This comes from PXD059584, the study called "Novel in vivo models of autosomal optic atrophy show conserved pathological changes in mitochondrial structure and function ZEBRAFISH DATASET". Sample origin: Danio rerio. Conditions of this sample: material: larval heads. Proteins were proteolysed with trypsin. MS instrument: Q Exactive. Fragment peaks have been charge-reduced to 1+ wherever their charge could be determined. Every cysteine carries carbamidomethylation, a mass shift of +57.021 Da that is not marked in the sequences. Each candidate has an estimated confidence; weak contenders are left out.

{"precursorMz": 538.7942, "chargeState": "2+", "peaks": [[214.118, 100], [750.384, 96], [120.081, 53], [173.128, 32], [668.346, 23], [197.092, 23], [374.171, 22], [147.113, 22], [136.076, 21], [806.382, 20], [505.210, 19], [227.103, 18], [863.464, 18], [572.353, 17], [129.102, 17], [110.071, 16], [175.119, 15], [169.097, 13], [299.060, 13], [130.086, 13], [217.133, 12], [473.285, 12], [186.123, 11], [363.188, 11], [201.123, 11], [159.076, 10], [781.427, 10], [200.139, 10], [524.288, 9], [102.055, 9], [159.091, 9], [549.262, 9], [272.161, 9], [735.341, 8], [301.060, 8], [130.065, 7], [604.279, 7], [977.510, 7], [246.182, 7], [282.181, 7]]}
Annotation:
147.113 y(1)
246.182 y(2)
524.288 y(4)
750.384 y(6)
863.464 y(7)
977.510 y(8)
214.118 b(2)
129.102 y(1)-18
130.086 y(1)-17
197.092 b(2)-17
186.123 a(2)
227.103 int(PE)
374.171 int(PEF)
505.210 int(PEFM)
604.279 int(PEFMV)
102.055 imm(E)
120.081 imm(F)
Putative IDs:
#1 VNLPEFMVK (confidence 99%)
PTMs: none; Chemical formula: C50H81N11O13S; Precursor mass error: +0.2 ppm; Explained intensity: 60%; Cleavages seen: 6 of 8; Source protein: Vitrin isoform X1 (vit, A0AC58H3F7); Position in protein: 99-107; Species: Danio rerio; Observed mass: 1075.574 Da